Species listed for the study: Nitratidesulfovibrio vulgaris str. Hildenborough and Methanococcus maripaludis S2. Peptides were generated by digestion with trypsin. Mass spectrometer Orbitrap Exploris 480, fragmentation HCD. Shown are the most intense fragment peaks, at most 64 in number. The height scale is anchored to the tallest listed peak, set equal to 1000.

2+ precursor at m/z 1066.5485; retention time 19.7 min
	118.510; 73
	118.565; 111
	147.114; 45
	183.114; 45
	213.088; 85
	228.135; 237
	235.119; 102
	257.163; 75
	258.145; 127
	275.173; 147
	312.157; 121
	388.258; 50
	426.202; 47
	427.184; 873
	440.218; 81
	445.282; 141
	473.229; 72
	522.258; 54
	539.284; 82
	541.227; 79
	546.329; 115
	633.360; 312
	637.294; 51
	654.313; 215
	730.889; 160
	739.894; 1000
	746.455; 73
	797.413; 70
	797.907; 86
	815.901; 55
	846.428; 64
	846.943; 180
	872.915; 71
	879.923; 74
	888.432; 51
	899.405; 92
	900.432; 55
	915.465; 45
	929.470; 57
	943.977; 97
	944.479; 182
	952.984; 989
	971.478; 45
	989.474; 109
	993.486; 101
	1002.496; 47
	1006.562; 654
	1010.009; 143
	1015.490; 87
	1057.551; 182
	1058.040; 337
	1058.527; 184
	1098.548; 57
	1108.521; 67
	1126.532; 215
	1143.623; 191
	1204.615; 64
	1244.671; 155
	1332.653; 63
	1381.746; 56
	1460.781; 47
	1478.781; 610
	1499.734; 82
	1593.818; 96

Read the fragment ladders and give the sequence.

Precursor neutral mass is 2131.082 Da (m/z 1066.5485, charge state 2+).

Reading from the C-terminal end, the y series starts at water plus a proton (19.018):
y1 147.114: +128.096 = K
y2 275.173: +128.059 = Q
y3 388.258: +113.085 = L/I
y4 445.282: +57.024 = G
y5 546.329: +101.047 = T
y6 633.360: +87.031 = S
y7 746.455: +113.095 = L/I
y9 1006.562: +260.107 = tentatively L/I + M(+15.99), or P + Y, order unknown
y10 1143.623: +137.061 = H
y11 1244.671: +101.048 = T
y12 1381.746: +137.075 = H
y13 1478.781: +97.035 = P
y14 1593.818: +115.037 = D
Step from the final y ion to the whole peptide (MH+): 538.27 = a gap, not read here

b ladder (N-terminus first), start = proton (1.007):
b2 228.135: +227.128 = tentatively A + R, or L/I + N, or Q + V, order unknown
b4 440.218: +212.083 = tentatively D + P, order unknown
b5 539.284: +99.066 = V
b6 654.313: +115.029 = D
b8 888.432: +234.119 = tentatively A + Y, or F + S, or H + P, order unknown
b9 989.474: +101.042 = T
b10 1126.532: +137.058 = H
b(n) 1499.734: +373.202 = a gap, not read here

Sequence with mass gaps: (227.128 Da)(212.083 Da)VDPHTH(260.107 Da)LSTGLQK. Each L may be isoleucine.

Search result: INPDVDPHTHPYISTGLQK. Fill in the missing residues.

Gap 227.128 -> IN (227.127)
Gap 212.083 -> PD (212.080)
Gap 260.107 -> PY (260.116)
Whole peptide: calculated 2131.070 Da, measured 2131.082.

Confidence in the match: 99%
Ions assigned: 147.114 y1, 275.173 y2, 388.258 y3, 445.282 y4, 546.329 y5, 633.360 y6, 746.455 y7, 1006.562 y9, 1143.623 y10, 1244.671 y11, 1381.746 y12, 1478.781 y13, 739.894 y13++, 1593.818 y14, 797.413 y14++, 846.943 y15++, 952.984 y17++, 1010.009 y18++, 228.135 b2, 440.218 b4, 539.284 b5, 654.313 b6, 888.432 b8, 989.474 b9, 1126.532 b10, 1499.734 b13, 872.915 b16++, 929.470 b17++, 993.486 b18++, 257.163 y2-H2O, 258.145 y2-NH3, 1460.781 y13-H2O, 730.889 y13-H2O++, 943.977 y17-H2O++, 944.479 y17-NH3++, 522.258 b5-NH3, 637.294 b6-NH3, 1108.521 b10-H2O, 1057.551 p-H2O++, 1058.040 p-NH3++, 213.088 int(PD), 235.119 int(PH), 312.157 int(PDV), 426.202 int(NPDV), 427.184 int(PDVD), 473.229 int(PHTH), 797.907 y14++ iso1